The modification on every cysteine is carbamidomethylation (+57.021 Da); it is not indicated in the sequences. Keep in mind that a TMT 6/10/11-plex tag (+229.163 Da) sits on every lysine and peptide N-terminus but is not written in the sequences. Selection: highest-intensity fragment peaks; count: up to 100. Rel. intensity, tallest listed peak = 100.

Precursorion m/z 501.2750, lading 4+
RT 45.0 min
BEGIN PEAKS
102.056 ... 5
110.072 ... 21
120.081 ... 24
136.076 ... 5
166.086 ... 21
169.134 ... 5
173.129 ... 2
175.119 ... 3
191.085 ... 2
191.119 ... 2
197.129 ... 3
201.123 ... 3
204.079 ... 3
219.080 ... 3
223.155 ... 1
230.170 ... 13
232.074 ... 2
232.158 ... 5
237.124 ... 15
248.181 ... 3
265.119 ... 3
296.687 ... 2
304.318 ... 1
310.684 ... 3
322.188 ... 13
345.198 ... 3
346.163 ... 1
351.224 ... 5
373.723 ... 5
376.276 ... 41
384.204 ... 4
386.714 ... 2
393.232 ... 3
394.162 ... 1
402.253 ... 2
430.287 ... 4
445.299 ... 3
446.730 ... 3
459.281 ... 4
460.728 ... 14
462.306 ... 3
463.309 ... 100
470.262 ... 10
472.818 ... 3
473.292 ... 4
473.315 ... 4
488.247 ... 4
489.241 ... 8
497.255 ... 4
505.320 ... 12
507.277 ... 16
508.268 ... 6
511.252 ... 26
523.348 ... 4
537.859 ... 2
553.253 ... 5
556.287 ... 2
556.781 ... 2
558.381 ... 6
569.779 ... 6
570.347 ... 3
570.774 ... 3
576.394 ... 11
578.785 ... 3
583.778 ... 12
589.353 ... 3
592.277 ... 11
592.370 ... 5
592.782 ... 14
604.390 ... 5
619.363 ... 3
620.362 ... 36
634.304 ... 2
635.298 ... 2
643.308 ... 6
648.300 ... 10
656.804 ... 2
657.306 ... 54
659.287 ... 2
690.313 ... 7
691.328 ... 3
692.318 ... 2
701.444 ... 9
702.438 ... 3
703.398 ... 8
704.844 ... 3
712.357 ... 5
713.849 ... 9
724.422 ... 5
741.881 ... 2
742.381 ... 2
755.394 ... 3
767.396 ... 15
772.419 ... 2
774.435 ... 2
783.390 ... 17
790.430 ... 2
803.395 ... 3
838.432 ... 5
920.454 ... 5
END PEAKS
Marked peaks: y1 = 376.276 | y2 = 463.309 | y2^2+ = 232.158 | y3 = 576.394 | b1 = 345.198 | b4 = 712.357 | b5 = 783.390 | b6 = 920.454 | b6^2+ = 460.728 | b7^2+ = 511.252 | b8^2+ = 592.782 | b9^2+ = 657.306 | b10^2+ = 713.849 | y2-H2O = 445.299 | y2-H2O^2+ = 223.155 | y3-H2O = 558.381 | b8-H2O^2+ = 583.778 | b9-H2O^2+ = 648.300 | b10-H2O^2+ = 704.844 | a5 = 755.394 | int. LS-CO = 173.129 | int. LS = 201.123 | int. TY-CO = 237.124 | int. TY = 265.119 | int. TYE = 394.162 | imm. E = 102.056 | imm. H = 110.072 | imm. F = 120.081 | imm. Y = 136.076 | cleaved tag = 230.170
Likeliest peptide: DYFGAHTYELLSK (99%)
Mods: only the fixed ones; Formula: C88[13C]8H142N18[15N]2O26; Theoretical neutral mass: 2001.0613 Da; Precursor mass error: +4.8 ppm; Precursor neutral mass: 2001.071 Da; Order taken from the database: Y2-G4

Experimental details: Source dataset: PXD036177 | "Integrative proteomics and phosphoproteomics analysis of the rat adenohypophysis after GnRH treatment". The specimen is from Rattus norvegicus. The sample: material: adenohypophysis; multiplexed conditions: negative control and GnRH (gonadorelin) treated. Digestion of the proteins employed trypsin. MS/MS on Q Exactive HF, fragmentation by HCD.